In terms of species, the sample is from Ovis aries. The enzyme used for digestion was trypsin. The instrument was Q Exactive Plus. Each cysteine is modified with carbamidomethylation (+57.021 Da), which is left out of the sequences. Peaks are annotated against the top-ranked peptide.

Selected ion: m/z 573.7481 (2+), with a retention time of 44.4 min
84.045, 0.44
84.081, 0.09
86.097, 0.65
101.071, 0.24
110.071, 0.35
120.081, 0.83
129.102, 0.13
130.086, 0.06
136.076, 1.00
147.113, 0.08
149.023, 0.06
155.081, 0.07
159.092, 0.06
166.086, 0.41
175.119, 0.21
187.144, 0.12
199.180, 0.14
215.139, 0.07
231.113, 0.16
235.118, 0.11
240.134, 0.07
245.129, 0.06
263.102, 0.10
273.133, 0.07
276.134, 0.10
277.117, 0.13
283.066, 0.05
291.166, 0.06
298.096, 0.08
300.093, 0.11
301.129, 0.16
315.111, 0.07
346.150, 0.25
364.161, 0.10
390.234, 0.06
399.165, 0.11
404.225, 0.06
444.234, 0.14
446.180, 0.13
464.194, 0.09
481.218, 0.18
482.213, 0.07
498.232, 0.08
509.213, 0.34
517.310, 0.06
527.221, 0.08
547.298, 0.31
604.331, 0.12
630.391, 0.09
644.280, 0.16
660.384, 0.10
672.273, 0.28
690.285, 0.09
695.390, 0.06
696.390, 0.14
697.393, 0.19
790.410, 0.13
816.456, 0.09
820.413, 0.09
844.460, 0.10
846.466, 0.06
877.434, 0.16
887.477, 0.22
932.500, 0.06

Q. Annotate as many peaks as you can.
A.
mz,ion
84.045,immonium E-H2O
101.071,immonium Q
110.071,immonium H
120.081,immonium F
136.076,immonium Y
166.086,y1
276.134,y2-H2O
277.117,y2-NH3
346.150,b3-H2O
364.161,b3
464.194,HYY internal
509.213,b4-H2O
527.221,b4
672.273,b5-H2O
690.285,b5

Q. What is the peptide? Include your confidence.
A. EPHYYYQF
Assignment confidence: high
Next best: none

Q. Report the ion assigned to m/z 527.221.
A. m/z 527.221 is labelled b4, which refers to the first 4 residues (EPHY), charge 1+.

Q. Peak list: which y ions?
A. y1.